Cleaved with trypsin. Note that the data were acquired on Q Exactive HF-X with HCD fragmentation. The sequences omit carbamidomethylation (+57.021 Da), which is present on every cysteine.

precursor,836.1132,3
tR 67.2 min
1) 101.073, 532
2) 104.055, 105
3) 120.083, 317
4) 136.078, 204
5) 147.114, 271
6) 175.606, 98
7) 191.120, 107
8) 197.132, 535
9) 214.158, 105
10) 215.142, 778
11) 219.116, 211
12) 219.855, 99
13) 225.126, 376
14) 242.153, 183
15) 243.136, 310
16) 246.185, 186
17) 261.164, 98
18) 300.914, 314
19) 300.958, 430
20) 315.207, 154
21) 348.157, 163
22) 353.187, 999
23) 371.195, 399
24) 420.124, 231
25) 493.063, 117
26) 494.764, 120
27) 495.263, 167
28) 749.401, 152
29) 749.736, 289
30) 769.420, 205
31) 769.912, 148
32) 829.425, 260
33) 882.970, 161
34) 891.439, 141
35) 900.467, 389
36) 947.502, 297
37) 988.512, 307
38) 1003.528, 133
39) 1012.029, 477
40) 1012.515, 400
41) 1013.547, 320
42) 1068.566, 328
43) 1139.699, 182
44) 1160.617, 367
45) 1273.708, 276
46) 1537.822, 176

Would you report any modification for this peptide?
No modification to report.

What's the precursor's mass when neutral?
Computed: 2505.318 Da. Method: (m/z − 1.00728) × 3.

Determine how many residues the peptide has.
It has 21 residues.

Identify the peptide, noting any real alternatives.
{"ELQLEENLTYLFIAHDLSMVK": "99%"}

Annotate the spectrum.
Imm-Q (101.073); Imm-M (104.055); Imm-F (120.083); Imm-Y (136.078); y1 (147.114); int LQ-CO (214.158); a2 (215.142); b2-H2O (225.126); int LQ (242.153); b2 (243.136); y2 (246.185); int LF (261.164); b3-H2O (353.187); b3 (371.195); y13++ (769.420); y7 (829.425); y15++ (882.970); y8 (900.467); y16++ (947.502); y17++ (1012.029); y9 (1013.547); y18++ (1068.566); y10 (1160.617); y11 (1273.708); y13 (1537.822)